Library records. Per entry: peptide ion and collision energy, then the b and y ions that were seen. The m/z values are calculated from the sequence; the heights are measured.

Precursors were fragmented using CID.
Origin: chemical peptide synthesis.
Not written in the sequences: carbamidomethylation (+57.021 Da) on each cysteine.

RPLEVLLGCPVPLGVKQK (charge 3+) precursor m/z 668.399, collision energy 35
254.161 1 b2
275.171 2 y2
280.182 1 y5²⁺
298.182 1 b5²⁺
336.724 1 y6²⁺
354.724 2 b6²⁺
367.245 1 b3
385.250 21 y7²⁺
403.266 4 y3
411.266 11 b7²⁺
434.784 1 y8²⁺
439.777 6 b8²⁺
483.311 18 y9²⁺
496.288 5 b4
502.335 2 y4
519.792 17 b9²⁺
559.356 10 y5
563.326 8 y10²⁺
568.318 10 b10²⁺
591.837 10 y11²⁺
595.356 9 b5
617.852 15 b11²⁺
648.379 11 y12²⁺
672.440 1 y6
704.921 2 y13²⁺
708.440 16 b6
722.921 2 b13²⁺
751.432 6 b14²⁺
754.455 5 y14²⁺
769.493 100 y7
818.976 2 y15²⁺
821.524 17 b7
865.013 4 b16²⁺
868.561 4 y8
875.518 3 y16²⁺
878.546 15 b8
924.045 4 y17²⁺
929.043 8 b17²⁺
965.614 36 y9
1038.576 36 b9
1125.645 2 y10
1135.629 1 b10
1182.666 3 y11
1234.698 9 b11
1444.834 1 b13
1600.924 1 b15

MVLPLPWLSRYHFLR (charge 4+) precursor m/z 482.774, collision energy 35
175.119 1 y1
218.139 1 y3²⁺
231.116 11 b2
286.669 1 y4²⁺
288.203 1 y2
344.200 5 b3
364.542 1 y8³⁺
368.200 1 y5²⁺
426.568 1 y9³⁺
435.271 1 y3
441.253 1 b4
446.251 1 y6²⁺
458.919 15 y10³⁺
489.767 3 y7²⁺
496.614 1 y11³⁺
498.608 1 b12³⁺
546.309 5 y8²⁺
547.630 1 b13³⁺
554.337 2 b5
566.659 100 y13³⁺
572.330 1 y4
597.347 1 b10²⁺
599.682 9 y14³⁺
639.349 3 y9²⁺
651.390 1 b6
687.875 15 y10²⁺
735.394 1 y5
744.417 1 y11²⁺
747.408 1 b12²⁺
792.944 10 y12²⁺
837.469 1 b7
849.486 1 y13²⁺
877.484 1 b14²⁺

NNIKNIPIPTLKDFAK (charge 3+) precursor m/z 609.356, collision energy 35
183.113 2 y3²⁺
218.150 1 y2
229.093 7 b2
304.674 1 y5²⁺
342.177 8 b3
349.203 3 b6²⁺
361.216 2 y6²⁺
365.218 14 y3
397.730 29 b7²⁺
411.740 2 y7²⁺
454.272 7 b8²⁺
460.266 81 y8²⁺
470.272 3 b4
480.245 8 y4
502.798 2 b9²⁺
553.322 15 b10²⁺
565.334 20 y10²⁺
584.315 17 b5
609.864 1 b11²⁺
621.876 2 y11²⁺
678.898 6 y12²⁺
697.399 31 b6
721.424 9 y6
731.425 26 b13²⁺
742.945 25 y13²⁺
794.452 5 b7
799.487 15 y14²⁺
804.959 4 b14²⁺
822.472 10 y7
840.478 7 b15²⁺
856.509 3 y15²⁺
907.536 44 b8
919.525 100 y8
1032.609 4 y9
1105.636 1 b10
1129.662 3 y10
1218.720 1 b11
1356.789 1 y12

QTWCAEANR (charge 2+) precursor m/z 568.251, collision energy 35
175.119 3 y1
230.114 2 b2
289.162 7 y2
360.199 30 y3
416.193 13 b3
453.698 17 y7²⁺
489.242 24 y4
504.222 2 y8²⁺
560.279 100 y5
576.224 1 b4
647.261 1 b5
720.309 18 y6
776.303 1 b6
847.340 1 b7
906.389 13 y7
961.383 1 b8
1007.436 1 y8

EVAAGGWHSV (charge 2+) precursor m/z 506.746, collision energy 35
205.118 3 y2
229.118 7 b2
293.143 1 y5²⁺
300.155 4 b3
321.653 1 y6²⁺
342.177 13 y3
357.172 11 y7²⁺
371.193 6 b4
392.690 27 y8²⁺
404.690 1 b8²⁺
428.214 2 b5
442.225 1 y9²⁺
448.206 2 b9²⁺
485.235 2 b6
528.257 14 y4
585.278 26 y5
642.299 100 y6
671.315 1 b7
713.337 23 y7
784.374 28 y8
808.374 1 b8
883.442 1 y9
895.406 1 b9

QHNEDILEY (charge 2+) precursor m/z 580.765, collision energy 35
182.081 13 y1
255.109 1 b4²⁺
266.125 1 b2
311.124 12 y2
369.164 1 b6²⁺
380.168 1 b3
424.208 15 y3
425.706 12 b7²⁺
490.228 100 b8²⁺
509.210 1 b4
537.292 2 y4
624.237 2 b5
652.319 1 y5
737.321 30 b6
781.361 1 y6
850.405 48 b7
895.404 1 y7
979.448 39 b8

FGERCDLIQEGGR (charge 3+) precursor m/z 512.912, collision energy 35
175.119 1 y1
205.097 1 b2
209.606 1 y4²⁺
232.140 2 y2
273.635 13 y5²⁺
289.162 24 y3
325.639 1 b5²⁺
330.177 12 y6²⁺
334.140 2 b3
383.153 5 b6²⁺
386.719 1 y7²⁺
418.204 42 y4
439.695 22 b7²⁺
444.233 1 y8²⁺
490.241 2 b4
496.237 68 b8²⁺
524.248 1 y9²⁺
546.263 100 y5
560.266 37 b9²⁺
602.299 3 y10²⁺
624.788 26 b10²⁺
653.298 2 b11²⁺
659.347 16 y6
666.820 3 y11²⁺
695.331 5 y12²⁺
765.298 3 b6
772.431 1 y7
878.383 30 b7
887.458 1 y8
991.467 14 b8
1047.489 1 y9
1119.525 1 b9

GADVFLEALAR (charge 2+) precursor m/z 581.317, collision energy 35
175.119 8 y1
244.093 15 b3
246.156 59 y2
280.164 1 y5²⁺
336.706 1 y6²⁺
343.161 27 b4
359.240 32 y3
410.240 1 y7²⁺
430.277 40 y4
459.774 3 y8²⁺
490.230 33 b5
517.287 7 y9²⁺
552.806 1 y10²⁺
559.320 60 y5
603.314 33 b6
672.404 58 y6
732.356 28 b7
803.393 28 b8
819.472 100 y7
916.477 78 b9
918.541 9 y8
987.515 34 b10
1033.568 5 y9

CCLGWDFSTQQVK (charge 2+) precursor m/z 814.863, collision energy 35
246.181 3 y2
321.069 20 b2
374.240 6 y3
419.227 1 y7²⁺
434.153 31 b3
491.174 14 b4
502.298 9 y4
598.291 1 y10²⁺
603.346 18 y5
654.833 4 y11²⁺
677.253 26 b5
690.378 43 y6
734.848 5 y12²⁺
792.280 38 b6
837.446 48 y7
939.349 16 b7
952.473 100 y8
1026.381 7 b8
1127.428 5 b9
1138.553 41 y9
1195.574 94 y10
1255.487 7 b10
1308.658 41 y11
1383.546 6 b11
1468.689 1 y12
1482.614 12 b12

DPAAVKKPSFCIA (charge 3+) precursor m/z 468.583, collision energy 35
203.139 2 y2
213.087 3 b2
284.124 9 b3
291.666 1 b6²⁺
355.161 13 b4
363.170 1 y3
404.240 3 b8²⁺
411.713 2 y7²⁺
447.756 2 b9²⁺
454.230 13 b5
475.760 1 y8²⁺
510.238 1 y4
521.290 1 b10²⁺
525.294 7 y9²⁺
560.813 9 y10²⁺
582.325 1 b6
596.331 22 y11²⁺
597.270 2 y5
601.305 55 b11²⁺
644.858 1 y12²⁺
657.847 100 b12²⁺
694.323 1 y6
710.420 1 b7
807.472 1 b8
822.418 1 y7
950.513 1 y8
1041.573 1 b10
1049.581 1 y9

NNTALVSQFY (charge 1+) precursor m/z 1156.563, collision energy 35
329.150 1 y2
330.141 1 b3
401.178 2 b4
457.208 1 y3
514.262 10 b5
544.240 3 y4
613.330 33 b6
643.309 8 y5
700.362 8 b7
756.393 12 y6
827.430 5 y7
828.421 23 b8
928.477 3 y8
975.489 100 b9
1042.520 1 y9